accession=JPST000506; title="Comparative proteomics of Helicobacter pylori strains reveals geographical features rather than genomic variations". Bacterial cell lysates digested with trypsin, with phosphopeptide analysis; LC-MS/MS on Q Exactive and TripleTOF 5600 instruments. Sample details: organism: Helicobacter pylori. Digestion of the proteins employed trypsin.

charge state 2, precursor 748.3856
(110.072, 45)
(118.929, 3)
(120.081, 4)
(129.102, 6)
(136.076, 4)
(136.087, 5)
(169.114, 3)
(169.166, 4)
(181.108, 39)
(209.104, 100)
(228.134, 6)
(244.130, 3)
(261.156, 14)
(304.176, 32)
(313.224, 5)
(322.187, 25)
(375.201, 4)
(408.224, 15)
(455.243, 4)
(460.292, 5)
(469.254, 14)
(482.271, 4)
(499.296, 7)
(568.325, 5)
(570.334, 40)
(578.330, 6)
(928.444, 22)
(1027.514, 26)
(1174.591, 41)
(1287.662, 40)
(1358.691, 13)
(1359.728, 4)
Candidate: HAIFVNEDAPNLR, secure
Mods: none | Theoretical neutral mass: 1494.7579 Da | Matched intensity: 84% | Bonds covered: 7 of 12 | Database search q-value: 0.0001 | Protein's organism: Helicobacter pylori
Identified fragments: immonium H at 110.072; immonium F at 120.081; a2 at 181.108; b2 at 209.104; internal-NL at 228.134; b3-H2O at 304.176; b3 at 322.187; b4 at 469.254; y4-NH3 at 482.271; y4 at 499.296; b5 at 568.325; y5 at 570.334; y8 at 928.444; y9 at 1027.514; y10 at 1174.591; y11 at 1287.662; y12 at 1358.691